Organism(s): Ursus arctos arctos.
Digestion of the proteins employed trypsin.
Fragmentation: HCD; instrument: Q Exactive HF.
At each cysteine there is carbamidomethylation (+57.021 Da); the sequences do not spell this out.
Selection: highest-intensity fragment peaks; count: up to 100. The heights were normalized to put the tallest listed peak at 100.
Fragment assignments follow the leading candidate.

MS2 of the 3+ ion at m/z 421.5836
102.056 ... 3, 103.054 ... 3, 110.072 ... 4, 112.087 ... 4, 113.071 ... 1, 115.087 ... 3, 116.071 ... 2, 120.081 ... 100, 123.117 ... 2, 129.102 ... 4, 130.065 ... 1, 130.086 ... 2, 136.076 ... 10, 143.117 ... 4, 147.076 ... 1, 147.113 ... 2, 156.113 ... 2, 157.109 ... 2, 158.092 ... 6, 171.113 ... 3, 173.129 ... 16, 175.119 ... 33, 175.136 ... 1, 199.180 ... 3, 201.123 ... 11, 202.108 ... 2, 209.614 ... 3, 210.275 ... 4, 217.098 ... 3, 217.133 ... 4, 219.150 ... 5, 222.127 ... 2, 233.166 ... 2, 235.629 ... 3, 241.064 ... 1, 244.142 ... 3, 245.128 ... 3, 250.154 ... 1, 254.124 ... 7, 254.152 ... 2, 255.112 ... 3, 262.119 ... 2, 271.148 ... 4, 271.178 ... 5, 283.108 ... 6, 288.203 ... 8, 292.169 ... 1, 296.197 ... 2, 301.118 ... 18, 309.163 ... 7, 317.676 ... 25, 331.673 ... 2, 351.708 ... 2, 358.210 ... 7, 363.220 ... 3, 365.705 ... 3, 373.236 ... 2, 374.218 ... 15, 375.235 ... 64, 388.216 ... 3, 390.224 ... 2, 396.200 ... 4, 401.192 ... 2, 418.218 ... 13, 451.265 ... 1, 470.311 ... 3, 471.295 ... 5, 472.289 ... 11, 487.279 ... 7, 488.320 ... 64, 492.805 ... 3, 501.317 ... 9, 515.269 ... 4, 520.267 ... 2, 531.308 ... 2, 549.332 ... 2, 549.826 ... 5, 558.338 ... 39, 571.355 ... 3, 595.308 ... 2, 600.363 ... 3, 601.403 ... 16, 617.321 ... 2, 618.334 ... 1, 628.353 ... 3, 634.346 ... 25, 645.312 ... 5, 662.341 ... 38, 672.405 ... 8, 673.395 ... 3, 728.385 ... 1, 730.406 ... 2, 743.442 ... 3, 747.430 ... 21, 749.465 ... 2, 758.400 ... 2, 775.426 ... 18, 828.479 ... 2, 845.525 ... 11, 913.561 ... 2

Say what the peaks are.
m/z 175.12: y1
m/z 288.20: y2
m/z 375.24: y3
m/z 488.32: y4
m/z 601.40: y5
m/z 845.53: y7
m/z 501.32: y8²⁺
m/z 558.34: y9²⁺
m/z 262.12: b2
m/z 418.22: b3
m/z 209.61: b3²⁺
m/z 515.27: b4
m/z 662.34: b5
m/z 331.67: b5²⁺
m/z 775.43: b6
m/z 388.22: b6²⁺
m/z 157.11: y1-H2O
m/z 158.09: y1-NH3
m/z 271.18: y2-NH3
m/z 358.21: y3-NH3
m/z 470.31: y4-H2O
m/z 471.30: y4-NH3
m/z 492.81: y8-NH3²⁺
m/z 549.33: y9-H2O²⁺
m/z 549.83: y9-NH3²⁺
m/z 401.19: b3-NH3
m/z 645.31: b5-NH3
m/z 758.40: b6-NH3
m/z 390.22: a3
m/z 487.28: a4
m/z 634.35: a5
m/z 747.43: a6
m/z 173.13: int. LS-CO
m/z 201.12: int. LS
m/z 217.13: int. PF-CO
m/z 245.13: int. PF
m/z 112.09: R-NH3 immonium
m/z 120.08: F immonium

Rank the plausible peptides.
1. FNRPFLLSIR (99%)

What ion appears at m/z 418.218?
The ion at m/z 418.218 is b3, corresponding to the first 3 residues (FNR), charge 1+.

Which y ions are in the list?
y1, y2, y3, y4, y5, y7, y8 and y9.

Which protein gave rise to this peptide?
Alpha-1-antichymotrypsin isoform X1 (SERPINA3, A0A384CNB1, Ursus maritimus), residues 464 to 473.